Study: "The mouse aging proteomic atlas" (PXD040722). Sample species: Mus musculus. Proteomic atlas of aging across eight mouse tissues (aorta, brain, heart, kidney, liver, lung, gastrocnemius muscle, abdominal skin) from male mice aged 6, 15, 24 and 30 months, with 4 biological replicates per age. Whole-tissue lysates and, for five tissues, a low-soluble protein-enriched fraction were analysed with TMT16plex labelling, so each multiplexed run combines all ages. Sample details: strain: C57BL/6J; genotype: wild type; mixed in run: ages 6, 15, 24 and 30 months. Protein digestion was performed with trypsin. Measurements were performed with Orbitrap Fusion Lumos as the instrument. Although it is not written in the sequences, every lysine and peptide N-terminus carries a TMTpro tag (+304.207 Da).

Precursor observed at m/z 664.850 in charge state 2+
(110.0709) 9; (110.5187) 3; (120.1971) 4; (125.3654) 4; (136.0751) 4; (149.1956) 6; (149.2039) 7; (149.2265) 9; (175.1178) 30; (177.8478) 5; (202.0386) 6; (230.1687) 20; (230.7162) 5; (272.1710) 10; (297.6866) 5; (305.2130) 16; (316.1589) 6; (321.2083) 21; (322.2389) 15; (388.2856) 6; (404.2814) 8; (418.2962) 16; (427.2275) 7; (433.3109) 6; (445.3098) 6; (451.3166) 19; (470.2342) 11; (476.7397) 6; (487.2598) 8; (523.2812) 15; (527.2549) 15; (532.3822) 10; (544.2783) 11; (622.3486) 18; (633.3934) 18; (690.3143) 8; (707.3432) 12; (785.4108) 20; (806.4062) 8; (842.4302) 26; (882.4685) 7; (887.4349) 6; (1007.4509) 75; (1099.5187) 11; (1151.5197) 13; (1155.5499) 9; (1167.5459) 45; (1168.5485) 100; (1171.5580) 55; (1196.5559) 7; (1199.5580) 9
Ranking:
- W[Dioxidation]VYGPGGTR 0.90
PTMs: dioxidation on W1
Formula: C54[13C]7H90N14[15N]2O17
Cleavages seen: 5 of 8
Protein match: Dynactin subunit 3 (Dctn3, Q9Z0Y1)
Protein positions: 20-28
Residues whose order the peaks leave open: P5-T8
Assignments: immonium Y at 136.0751 | y1 at 175.1178 | tag ion at 305.2130 | y3-17 at 316.1589 | y5-17 at 470.2342 | y5 at 487.2598 | b1 at 523.2812 | y6-17 at 527.2549 | y6 at 544.2783 | b2 at 622.3486 | y7-17 at 690.3143 | y7 at 707.3432 | b3 at 785.4108 | y8 at 806.4062 | b4 at 842.4302